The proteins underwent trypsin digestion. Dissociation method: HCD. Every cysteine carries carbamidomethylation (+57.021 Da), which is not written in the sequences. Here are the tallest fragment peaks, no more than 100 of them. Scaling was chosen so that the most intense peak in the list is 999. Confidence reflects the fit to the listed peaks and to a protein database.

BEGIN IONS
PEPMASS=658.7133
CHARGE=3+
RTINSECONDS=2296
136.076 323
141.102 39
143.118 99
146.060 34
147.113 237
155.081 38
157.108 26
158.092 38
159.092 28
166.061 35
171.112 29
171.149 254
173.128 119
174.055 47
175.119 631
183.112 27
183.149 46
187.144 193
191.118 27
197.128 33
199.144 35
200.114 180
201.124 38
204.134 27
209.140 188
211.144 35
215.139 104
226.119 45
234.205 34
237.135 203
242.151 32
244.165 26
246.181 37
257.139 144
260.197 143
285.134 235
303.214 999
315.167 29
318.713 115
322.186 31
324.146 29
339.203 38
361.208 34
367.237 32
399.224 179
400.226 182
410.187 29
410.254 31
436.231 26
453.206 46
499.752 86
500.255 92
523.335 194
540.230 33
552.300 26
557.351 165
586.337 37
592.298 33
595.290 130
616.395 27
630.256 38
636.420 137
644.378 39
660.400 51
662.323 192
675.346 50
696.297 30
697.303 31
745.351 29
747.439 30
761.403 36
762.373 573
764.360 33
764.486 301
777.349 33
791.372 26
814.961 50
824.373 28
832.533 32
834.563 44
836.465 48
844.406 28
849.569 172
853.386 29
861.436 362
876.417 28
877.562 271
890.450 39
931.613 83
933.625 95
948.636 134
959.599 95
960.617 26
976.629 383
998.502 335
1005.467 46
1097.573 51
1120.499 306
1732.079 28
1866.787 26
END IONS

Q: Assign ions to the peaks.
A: 175.12 y1 +R | 303.21 y2 +K | 675.35 y5 +QED | 762.37 y6 +S | 861.44 y7 +V | 998.50 y8 +H | 499.75 y8++ | 1097.57 y9 +V | 200.11 b1 +[Carbamyl]-R | 410.25 b3 +PL | 523.34 b4 +I | 636.42 b5 +L | 318.71 b5++ | 764.49 b6 +Q | 877.56 b7 +L | 976.63 b8 +V | 557.35 b9++ +H | 836.47 b14++ | 157.11 y1-H2O | 158.09 y1-NH3 | 400.23 y3-H2O | 745.35 y6-NH3 | 844.41 y7-NH3 | 959.60 b8-NH3 | 849.57 a7 | 948.64 a8 | 183.15 PL-CO internal | 209.14 VH-CO internal | 211.14 PL internal | 237.14 VH internal | 242.15 LQ internal | 315.17 VSQ internal | 500.26 y8++ isotope

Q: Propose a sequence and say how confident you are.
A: [Carbamyl]-RPLILQLVHVSQEDKR
Probability: 0.99

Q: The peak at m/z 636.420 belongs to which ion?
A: The ion b5 gives the peak at m/z 636.420; it corresponds to the first 5 residues (RPLIL), charge 1+.

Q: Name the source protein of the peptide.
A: Dynamin-1-like protein (DNM1L, O00429), residues 61 to 76.